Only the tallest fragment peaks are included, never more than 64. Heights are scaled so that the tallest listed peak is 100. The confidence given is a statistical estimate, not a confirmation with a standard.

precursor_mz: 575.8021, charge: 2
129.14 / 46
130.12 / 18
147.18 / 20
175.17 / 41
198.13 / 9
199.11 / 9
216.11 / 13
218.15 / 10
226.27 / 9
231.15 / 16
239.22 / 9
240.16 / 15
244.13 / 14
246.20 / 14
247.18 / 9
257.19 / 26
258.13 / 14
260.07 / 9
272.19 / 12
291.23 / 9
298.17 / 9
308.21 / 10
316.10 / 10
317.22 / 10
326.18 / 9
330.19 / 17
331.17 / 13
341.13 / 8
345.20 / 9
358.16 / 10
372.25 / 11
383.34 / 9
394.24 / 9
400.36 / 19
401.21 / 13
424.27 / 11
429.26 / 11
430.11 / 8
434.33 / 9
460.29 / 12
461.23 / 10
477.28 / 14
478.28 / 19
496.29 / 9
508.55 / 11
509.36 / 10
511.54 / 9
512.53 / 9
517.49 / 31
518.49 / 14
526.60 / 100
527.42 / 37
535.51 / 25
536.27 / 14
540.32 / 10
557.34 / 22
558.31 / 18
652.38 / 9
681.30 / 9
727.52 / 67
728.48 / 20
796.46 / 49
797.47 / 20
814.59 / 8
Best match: KKS[Phospho]PIVNER, high, 99%
Mods: phosphorylation on S3; Formula: C46H84N15O17P; Calculated monoisotopic mass: 1149.5907 Da; Mass error: -0.9 ppm; Share of listed intensity explained: 38%; Cleavages seen: 4 of 8; Protein: Serine/threonine-protein kinase PRP4 homolog (Prp4k, Q61136); Protein positions: 276-284; Species: Mus musculus; Observed mass: 1149.590 Da
Fragment annotation:
129.14 / 46 ?
130.12 / 18 ?
147.18 / 20 ?
175.17 / 41 y1
198.13 / 9 ?
199.11 / 9 ?
216.11 / 13 ?
218.15 / 10 ?
226.27 / 9 ?
231.15 / 16 ?
239.22 / 9 b2-H2O
240.16 / 15 b2-NH3
244.13 / 14 ?
246.20 / 14 ?
247.18 / 9 ?
257.19 / 26 b2
258.13 / 14 ?
260.07 / 9 ?
272.19 / 12 ?
291.23 / 9 ?
298.17 / 9 ?
308.21 / 10 ?
316.10 / 10 ?
317.22 / 10 ?
326.18 / 9 b3-H3PO4
330.19 / 17 ?
331.17 / 13 ?
341.13 / 8 ?
345.20 / 9 ?
358.16 / 10 ?
372.25 / 11 ?
383.34 / 9 ?
394.24 / 9 ?
400.36 / 19 ?
401.21 / 13 ?
424.27 / 11 b3
429.26 / 11 ?
430.11 / 8 ?
434.33 / 9 ?
460.29 / 12 ?
461.23 / 10 ?
477.28 / 14 ?
478.28 / 19 ?
496.29 / 9 ?
508.55 / 11 ?
509.36 / 10 ?
511.54 / 9 ?
512.53 / 9 ?
517.49 / 31 y4
518.49 / 14 y4 iso1
526.60 / 100 precursor-H3PO4++
527.42 / 37 ?
535.51 / 25 ?
536.27 / 14 ?
540.32 / 10 ?
557.34 / 22 ?
558.31 / 18 ?
652.38 / 9 ?
681.30 / 9 ?
727.52 / 67 y6
728.48 / 20 y6 iso1
796.46 / 49 y7-H3PO4
797.47 / 20 y7-H3PO4 iso1
814.59 / 8 ?

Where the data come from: organism=Mus musculus. Mass spectrometer used: Orbitrap Fusion Lumos. Expect fragment mass errors of up to 0.5 m/z.